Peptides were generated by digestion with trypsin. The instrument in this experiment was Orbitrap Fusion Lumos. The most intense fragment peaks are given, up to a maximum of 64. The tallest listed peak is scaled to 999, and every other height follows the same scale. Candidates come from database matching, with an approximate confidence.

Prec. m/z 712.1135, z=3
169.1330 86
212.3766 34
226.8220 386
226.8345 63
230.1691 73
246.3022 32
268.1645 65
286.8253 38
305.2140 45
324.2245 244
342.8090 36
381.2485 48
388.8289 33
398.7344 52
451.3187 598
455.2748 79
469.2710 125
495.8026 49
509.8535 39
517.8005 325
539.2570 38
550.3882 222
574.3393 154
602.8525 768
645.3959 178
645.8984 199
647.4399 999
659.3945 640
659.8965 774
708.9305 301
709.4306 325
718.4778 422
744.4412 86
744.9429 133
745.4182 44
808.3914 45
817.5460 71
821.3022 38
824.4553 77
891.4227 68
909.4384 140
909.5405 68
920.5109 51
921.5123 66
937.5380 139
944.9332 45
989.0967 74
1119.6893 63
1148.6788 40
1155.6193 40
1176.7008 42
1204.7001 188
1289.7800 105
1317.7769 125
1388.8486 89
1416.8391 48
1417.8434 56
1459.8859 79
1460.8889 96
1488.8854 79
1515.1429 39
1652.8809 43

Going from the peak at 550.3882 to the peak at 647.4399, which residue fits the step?
Subtraction gives 97.0517, which matches the residue mass of proline (P) (97.0528).

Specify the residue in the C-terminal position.
K = lysine.

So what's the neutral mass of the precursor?
2133.319 Da. Working: subtract the proton mass 1.00728 from the m/z, then multiply by 3.

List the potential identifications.
* [TMTpro]-REYALPIGLVAPVK[TMTpro] (prob. 0.99)

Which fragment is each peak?
268.1645 = internal PIG, 305.2140 = cleaved tag, 324.2245 = y3++, 381.2485 = internal LPIG, 451.3187 = y1, 469.2710 = b5++, 517.8005 = b6++, 550.3882 = y2, 574.3393 = b7++, 602.8525 = b8++, 647.4399 = y3, 659.3945 = b9++, 659.8965 = b9++ M+1, 708.9305 = b10++, 709.4306 = b10++ M+1, 718.4778 = y4, 744.4412 = b11++, 744.9429 = b11++ M+1, 817.5460 = y5, 824.4553 = b4, 909.5405 = a5, 920.5109 = b5-NH3, 937.5380 = b5, 1176.7008 = a8, 1204.7001 = b8, 1289.7800 = a9, 1317.7769 = b9, 1388.8486 = a10, 1416.8391 = b10, 1417.8434 = b10 M+1

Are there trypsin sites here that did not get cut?
The chain stayed uncut after R1, which makes 1.